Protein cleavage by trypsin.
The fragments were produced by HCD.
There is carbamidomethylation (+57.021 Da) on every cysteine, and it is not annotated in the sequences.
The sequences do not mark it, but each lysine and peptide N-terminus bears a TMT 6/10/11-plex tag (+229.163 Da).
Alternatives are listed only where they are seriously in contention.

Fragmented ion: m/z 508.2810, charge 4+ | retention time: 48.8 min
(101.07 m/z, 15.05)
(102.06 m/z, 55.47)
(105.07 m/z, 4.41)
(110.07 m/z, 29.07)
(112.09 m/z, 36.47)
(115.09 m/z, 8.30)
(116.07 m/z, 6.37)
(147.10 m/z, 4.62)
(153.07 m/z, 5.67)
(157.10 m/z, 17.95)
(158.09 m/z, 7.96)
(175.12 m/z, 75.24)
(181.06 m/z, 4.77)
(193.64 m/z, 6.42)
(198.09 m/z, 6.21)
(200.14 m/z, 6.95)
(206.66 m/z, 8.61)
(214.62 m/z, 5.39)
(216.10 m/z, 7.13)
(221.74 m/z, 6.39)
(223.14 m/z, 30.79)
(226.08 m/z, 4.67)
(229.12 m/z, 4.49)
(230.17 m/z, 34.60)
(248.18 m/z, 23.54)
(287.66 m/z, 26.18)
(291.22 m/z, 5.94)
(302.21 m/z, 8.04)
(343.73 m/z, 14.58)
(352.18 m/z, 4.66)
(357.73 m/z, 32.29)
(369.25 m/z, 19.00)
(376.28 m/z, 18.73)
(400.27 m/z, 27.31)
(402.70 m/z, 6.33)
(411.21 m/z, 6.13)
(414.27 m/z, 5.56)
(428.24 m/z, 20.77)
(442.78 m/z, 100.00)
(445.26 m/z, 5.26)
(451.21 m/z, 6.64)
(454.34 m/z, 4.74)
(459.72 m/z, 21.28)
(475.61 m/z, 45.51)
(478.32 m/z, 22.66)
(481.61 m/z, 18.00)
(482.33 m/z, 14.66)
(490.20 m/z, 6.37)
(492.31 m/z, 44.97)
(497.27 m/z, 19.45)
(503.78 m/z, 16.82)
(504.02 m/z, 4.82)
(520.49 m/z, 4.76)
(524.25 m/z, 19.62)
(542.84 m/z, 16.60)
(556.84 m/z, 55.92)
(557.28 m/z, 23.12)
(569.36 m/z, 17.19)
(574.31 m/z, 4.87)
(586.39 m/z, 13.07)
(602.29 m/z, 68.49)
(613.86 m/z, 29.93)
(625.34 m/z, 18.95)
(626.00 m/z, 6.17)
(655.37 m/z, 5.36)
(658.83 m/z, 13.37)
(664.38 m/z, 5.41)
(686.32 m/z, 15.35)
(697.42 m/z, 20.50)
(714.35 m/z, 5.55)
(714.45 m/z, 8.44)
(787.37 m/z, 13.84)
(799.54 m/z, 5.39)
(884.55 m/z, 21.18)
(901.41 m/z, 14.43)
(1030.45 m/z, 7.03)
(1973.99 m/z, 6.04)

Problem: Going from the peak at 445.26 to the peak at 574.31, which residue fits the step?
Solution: Gap: 129.05 | Match: glutamate (E) | Residue mass: 129.04

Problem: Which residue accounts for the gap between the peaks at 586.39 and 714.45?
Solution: The difference is 128.06, which corresponds to glutamine (Q), residue mass 128.06.

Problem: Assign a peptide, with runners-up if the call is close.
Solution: RLSQIGVENTEENRR
Reliability: very high, 99%

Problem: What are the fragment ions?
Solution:
- Imm-Q, 101.07
- Imm-E, 102.06
- Imm-R-NH3, 112.09
- internal GV, 157.10
- y1-NH3, 158.09
- y1, 175.12
- b1(2+), 193.64
- internal SQ-H2O, 198.09
- y3-NH3(2+), 214.62
- internal SQ, 216.10
- y3(2+), 223.14
- internal VE, 229.12
- cleaved tag, 230.17
- y4(2+), 287.66
- y5(2+), 352.18
- b4(2+), 357.73
- y6(2+), 402.70
- b5(2+), 414.27
- y3-NH3, 428.24
- b6(2+), 442.78
- y3, 445.26
- y7-NH3(2+), 451.21
- y7(2+), 459.72
- b2-NH3, 482.33
- b7(2+), 492.31
- prec-H2O(4+), 503.78
- prec-NH3(4+), 504.02
- y8(2+), 524.25
- b8(2+), 556.84
- y4-NH3, 557.28
- b3-NH3, 569.36
- y4, 574.31
- b3, 586.39
- y10(2+), 602.29
- b9(2+), 613.86
- b10-H2O(2+), 655.37
- y11(2+), 658.83
- b10(2+), 664.38
- y5-NH3, 686.32
- b4-NH3, 697.42
- y12-NH3(2+), 714.35
- b4, 714.45
- y6-NH3, 787.37
- b6, 884.55
- y7-NH3, 901.41
- y8-NH3, 1030.45

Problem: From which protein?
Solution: Fructose-bisphosphate aldolase C (Aldoc, P05063), residues 43 to 57.

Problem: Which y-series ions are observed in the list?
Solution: y1, y3, y4, y5, y6, y7, y8, y10 and y11.

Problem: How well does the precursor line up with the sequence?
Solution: The m/z calculates to 508.2790, so the error is +4.0 ppm.